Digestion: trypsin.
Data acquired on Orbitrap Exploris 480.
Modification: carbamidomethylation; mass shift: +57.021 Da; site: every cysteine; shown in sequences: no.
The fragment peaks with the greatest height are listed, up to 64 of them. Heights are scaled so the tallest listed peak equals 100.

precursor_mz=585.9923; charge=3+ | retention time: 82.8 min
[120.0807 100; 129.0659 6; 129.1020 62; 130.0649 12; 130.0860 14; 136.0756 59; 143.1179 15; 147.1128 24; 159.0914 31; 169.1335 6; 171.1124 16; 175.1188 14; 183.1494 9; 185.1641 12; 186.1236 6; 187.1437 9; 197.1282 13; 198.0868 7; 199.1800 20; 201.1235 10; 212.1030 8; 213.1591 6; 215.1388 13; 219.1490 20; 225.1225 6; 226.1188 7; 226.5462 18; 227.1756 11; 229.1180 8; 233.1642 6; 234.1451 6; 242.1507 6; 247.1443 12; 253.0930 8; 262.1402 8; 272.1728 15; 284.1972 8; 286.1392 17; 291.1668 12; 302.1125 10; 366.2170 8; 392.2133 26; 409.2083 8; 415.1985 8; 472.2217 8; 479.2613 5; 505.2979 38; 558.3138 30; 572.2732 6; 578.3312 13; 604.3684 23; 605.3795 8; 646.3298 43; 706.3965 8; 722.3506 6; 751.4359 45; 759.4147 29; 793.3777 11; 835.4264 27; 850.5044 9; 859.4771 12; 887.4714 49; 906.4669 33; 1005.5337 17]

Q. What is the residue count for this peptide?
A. 16 amino acid residues.

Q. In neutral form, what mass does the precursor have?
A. Applying (m/z − 1.00728) × 3 yields 1754.955 Da.

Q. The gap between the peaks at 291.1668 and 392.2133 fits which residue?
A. The distance between the peaks is 101.0465, which fits the residue mass of threonine (T), 101.0477.

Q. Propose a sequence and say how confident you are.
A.
- LLDHVQEAVFVLTGSK, probability 99%

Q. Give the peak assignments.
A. y1 +K 147.1128, y2 +S 234.1451, y3 +G 291.1668, y4 +T 392.2133, y5 +L 505.2979, y6 +V 604.3684, y7 +F 751.4359, y8 +V 850.5044, b2 +LL 227.1756, b4 +DH 479.2613, b5 +V 578.3312, b7 +QE 835.4264, b8 +A 906.4669, b9 +V 1005.5337, y1-H2O 129.1020, y1-NH3 130.0860, a2 199.1800, imm(F) 120.0807

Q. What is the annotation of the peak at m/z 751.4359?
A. What appears at m/z 751.4359 is y7, namely the last 7 residues (FVLTGSK), charge 1+.

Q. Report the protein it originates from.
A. histidine kinase (Ferpe_1800, H9UEB0), residues 20 to 35.

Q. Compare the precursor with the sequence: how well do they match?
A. The error is -0.9 ppm relative to the theoretical m/z of 585.9928.